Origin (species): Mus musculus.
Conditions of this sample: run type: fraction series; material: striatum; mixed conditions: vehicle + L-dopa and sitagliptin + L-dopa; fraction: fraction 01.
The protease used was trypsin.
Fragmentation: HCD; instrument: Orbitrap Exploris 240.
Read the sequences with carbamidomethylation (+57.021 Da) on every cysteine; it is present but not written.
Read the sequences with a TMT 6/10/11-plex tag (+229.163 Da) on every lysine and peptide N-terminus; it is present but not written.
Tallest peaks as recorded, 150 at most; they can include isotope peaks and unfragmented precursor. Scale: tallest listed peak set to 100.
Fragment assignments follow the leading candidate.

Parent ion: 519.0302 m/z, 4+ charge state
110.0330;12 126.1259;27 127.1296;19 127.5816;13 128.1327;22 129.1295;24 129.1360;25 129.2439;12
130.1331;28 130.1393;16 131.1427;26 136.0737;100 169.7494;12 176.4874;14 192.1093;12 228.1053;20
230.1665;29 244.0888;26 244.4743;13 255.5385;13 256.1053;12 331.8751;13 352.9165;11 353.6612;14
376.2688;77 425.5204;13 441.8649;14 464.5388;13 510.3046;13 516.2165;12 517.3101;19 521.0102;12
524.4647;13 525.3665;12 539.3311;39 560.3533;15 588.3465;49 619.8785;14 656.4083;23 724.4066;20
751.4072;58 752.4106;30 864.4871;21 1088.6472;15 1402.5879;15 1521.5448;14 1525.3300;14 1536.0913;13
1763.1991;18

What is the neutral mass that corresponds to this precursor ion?
It is 2072.092 Da, since (m/z − 1.00728) × 4 gives that value.

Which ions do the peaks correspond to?
376.27 y1 +K, 539.33 y2 +Y, 724.41 y4 +NA, 517.31 b3 +VTS, 588.35 b4 +A, 751.41 b5 +Y, 864.49 b6 +L, 560.35 a4, 244.09 QD internal, 136.07 imm Y, 230.17 tag ion, 126.13 reporter, 127.13 reporter, 128.13 reporter, 129.13 reporter, 129.14 reporter, 130.13 reporter, 130.14 reporter, 131.14 reporter, 752.41 b5 13C

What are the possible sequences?
VTSAYLQDIENAYK
Confidence in the match: 99%